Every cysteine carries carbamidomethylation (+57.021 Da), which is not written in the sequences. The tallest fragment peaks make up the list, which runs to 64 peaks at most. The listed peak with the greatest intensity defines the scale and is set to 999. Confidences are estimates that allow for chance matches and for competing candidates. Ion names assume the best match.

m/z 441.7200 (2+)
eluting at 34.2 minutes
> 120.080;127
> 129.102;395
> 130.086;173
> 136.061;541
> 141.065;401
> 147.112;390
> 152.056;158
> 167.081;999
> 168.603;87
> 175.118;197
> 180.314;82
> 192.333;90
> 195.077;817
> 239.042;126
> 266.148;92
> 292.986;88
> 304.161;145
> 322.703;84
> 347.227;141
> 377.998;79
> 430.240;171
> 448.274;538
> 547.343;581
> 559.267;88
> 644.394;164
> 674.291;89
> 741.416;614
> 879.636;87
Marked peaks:
y1 +K	147.112
y3 +SL	347.227
y4 +T	448.274
y5 +V	547.343
y6 +P	644.394
y6++	322.703
b2 +AS[Phospho]	239.042
y1-H2O	129.102
y1-NH3	130.086
b2-H3PO4	141.065
Putative peptide: AS[Phospho]PVTSLK, firm
Formula: C35H64N9O15P
Theoretical neutral mass: 881.4259 Da
Explained intensity: 40%
Bonds covered: 5 of 7
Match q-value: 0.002
Measured neutral mass: 881.425 Da

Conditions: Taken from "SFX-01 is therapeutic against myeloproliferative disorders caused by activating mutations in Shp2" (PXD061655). Organism: Mus musculus. Conditions of this sample: material: CD11b+ myeloid bone marrow cells; genotype: Ptpn11 D61G heterozygous; time: 2 h; medium: serum-free medium; extract: TiO2-enriched phosphopeptides. The proteins had been digested by trypsin. Note that the instrument was Q Exactive.